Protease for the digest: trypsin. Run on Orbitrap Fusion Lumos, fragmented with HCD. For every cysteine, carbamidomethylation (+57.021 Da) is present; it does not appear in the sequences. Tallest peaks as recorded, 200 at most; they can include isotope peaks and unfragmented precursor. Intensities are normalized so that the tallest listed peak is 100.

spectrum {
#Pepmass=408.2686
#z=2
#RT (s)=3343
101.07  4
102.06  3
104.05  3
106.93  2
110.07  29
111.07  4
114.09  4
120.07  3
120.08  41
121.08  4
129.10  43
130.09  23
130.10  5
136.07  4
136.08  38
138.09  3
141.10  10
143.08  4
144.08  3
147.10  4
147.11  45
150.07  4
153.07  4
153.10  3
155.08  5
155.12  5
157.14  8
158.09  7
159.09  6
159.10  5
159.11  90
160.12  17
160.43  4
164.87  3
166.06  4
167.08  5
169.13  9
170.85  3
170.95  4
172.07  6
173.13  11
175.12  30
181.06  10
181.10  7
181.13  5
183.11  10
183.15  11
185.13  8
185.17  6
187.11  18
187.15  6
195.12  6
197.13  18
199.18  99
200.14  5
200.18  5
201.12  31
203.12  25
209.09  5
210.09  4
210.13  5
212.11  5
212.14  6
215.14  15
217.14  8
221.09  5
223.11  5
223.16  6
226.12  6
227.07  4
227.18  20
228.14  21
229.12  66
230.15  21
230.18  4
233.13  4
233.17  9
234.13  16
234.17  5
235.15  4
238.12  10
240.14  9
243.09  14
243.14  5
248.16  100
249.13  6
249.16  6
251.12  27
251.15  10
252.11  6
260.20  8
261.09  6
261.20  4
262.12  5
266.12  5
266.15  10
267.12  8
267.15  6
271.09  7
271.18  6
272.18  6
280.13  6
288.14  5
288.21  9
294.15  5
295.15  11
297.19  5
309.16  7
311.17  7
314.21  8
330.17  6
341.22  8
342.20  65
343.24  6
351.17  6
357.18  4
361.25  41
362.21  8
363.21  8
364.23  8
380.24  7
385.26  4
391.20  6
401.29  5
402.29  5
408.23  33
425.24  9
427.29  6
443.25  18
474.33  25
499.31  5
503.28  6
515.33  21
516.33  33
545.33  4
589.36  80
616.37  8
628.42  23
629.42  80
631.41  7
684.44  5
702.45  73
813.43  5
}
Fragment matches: 129.10 -> y1-H2O+; 130.09 -> y1-NH3+; 147.11 -> y1+; 199.18 -> a2+; 200.18 -> a2+ isotope; 227.18 -> b2+; 230.15 -> y2-H2O+; 248.16 -> y2+; 314.21 -> a3+; 342.20 -> b3+; 343.24 -> y3-H2O+; 361.25 -> y3+; 443.25 -> int DLLT; 474.33 -> y4+; 589.36 -> y5+; 684.44 -> y6-H2O+; 702.45 -> y6+
Candidates, best first: {"IIDLLTK": "60%", "IIDILTK": "35%"}